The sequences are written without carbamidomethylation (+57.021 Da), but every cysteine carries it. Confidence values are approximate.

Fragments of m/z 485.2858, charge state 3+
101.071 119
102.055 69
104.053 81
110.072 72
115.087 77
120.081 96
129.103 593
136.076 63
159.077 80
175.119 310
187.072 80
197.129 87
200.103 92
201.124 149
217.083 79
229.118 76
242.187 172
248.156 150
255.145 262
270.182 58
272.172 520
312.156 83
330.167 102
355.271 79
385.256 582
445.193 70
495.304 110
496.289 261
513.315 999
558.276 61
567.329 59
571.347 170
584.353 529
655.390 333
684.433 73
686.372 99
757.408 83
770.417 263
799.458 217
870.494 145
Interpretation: LKISELDAAQLPR, weak, 50%; LKLSELDAAQLPR, weak, 50%
Peak labels (first sequence):
- 101.071: Q immonium
- 102.055: E immonium
- 159.077: int(DA-CO)
- 175.119: y_1
- 187.072: int(DA)
- 200.103: int(AQ)
- 201.124: int(IS)
- 217.083: int(SE)
- 229.118: int(LD)
- 242.187: b_2
- 255.145: y_2-NH3
- 272.172: y_2
- 312.156: int(ISE-H2O)
- 330.167: int(ISE)
- 355.271: b_3
- 385.256: y_3
- 445.193: int(SELD)
- 495.304: y_4-H2O
- 496.289: y_4-NH3
- 513.315: y_4
- 567.329: y_5-NH3
- 571.347: b_5
- 584.353: y_5
- 655.390: y_6
- 684.433: b_6
- 770.417: y_7
- 799.458: b_7
- 870.494: b_8

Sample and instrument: The material is from Burkholderia sp. H5.7(2011). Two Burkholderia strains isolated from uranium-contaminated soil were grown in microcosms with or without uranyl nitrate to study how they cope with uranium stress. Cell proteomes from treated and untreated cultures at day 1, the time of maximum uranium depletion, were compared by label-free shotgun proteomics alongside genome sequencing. The sample: strain: SRS-46; genome: SAMN08567954; material: cells; treatment: untreated (no uranium); dose: 0 µM uranium; time: 1 day; medium: 4 M medium with 0.04% yeast extract. Digestion of the proteins employed trypsin. The instrument used was Q Exactive.